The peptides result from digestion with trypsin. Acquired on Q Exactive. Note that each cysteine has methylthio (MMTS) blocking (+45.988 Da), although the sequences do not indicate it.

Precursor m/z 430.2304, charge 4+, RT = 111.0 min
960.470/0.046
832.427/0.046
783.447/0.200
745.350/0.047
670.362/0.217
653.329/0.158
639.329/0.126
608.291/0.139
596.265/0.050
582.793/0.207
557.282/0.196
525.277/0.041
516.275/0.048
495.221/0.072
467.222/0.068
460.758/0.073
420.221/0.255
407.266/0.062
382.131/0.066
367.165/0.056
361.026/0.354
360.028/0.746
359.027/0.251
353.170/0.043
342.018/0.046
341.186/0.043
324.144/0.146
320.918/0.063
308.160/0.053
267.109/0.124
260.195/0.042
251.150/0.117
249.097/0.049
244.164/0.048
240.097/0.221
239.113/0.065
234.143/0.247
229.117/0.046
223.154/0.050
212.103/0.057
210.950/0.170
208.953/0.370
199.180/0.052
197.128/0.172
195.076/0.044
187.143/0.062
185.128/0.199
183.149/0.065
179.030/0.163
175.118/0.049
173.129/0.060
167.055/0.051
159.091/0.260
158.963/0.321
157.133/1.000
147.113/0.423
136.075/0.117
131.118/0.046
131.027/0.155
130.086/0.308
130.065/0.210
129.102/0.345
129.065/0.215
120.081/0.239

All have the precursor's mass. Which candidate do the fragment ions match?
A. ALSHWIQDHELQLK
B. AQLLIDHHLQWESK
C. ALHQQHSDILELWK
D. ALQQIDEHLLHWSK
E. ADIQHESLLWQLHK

Answer: D

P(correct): 99%
Fragment matches: 129.102 [y1-H2O] | 130.086 [y1-NH3] | 147.113 [y1] | 157.133 [a2] | 159.091 [imm(W)] | 185.128 [b2] | 234.143 [y2] | 382.131 [DEH internal] | 420.221 [y3] | 460.758 [y7++] | 495.221 [IDEH internal] | 516.275 [y8-H2O++] | 525.277 [y8++] | 557.282 [y4] | 582.793 [y9++] | 639.329 [y10++] | 653.329 [y5-NH3] | 670.362 [y5] | 783.447 [y6]